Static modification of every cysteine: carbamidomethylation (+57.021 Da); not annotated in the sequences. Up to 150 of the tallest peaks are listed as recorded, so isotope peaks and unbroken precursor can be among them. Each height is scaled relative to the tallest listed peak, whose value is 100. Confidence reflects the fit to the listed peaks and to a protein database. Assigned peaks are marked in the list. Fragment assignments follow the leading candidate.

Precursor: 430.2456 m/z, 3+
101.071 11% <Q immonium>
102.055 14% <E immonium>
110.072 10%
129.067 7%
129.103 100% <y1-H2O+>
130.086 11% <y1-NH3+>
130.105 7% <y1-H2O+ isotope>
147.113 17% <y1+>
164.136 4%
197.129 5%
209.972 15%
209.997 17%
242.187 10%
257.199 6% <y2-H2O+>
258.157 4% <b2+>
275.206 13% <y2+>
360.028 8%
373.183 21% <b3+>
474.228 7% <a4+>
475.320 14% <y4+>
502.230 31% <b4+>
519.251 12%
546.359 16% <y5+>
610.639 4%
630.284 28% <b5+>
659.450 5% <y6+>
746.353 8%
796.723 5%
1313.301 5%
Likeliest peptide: RTDEQLASLKK - 99%
Formula: C54H97N17O19 | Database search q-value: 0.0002 | From protein: Ubiquinol-cytochrome c reductase iron-sulfur subunit (qcrA, Q0K6A5) | Species: Cupriavidus necator | Neutral mass: 1287.715 Da | Stretches of unproven order: R1-T2, S8-L9

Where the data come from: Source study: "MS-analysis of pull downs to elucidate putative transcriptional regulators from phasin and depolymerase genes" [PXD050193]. Species: Cupriavidus necator H16. Experimental condition: strain: Re2058/pCB113 (derived from H16); material: promoter pull-down eluate from crude protein extract; medium: mineral salts medium with canola oil and urea; treatment: promoter DNA pull-down. The digesting enzyme was trypsin. MS instrument: Q Exactive HF. Note that fragments of known charge are reported as if singly charged.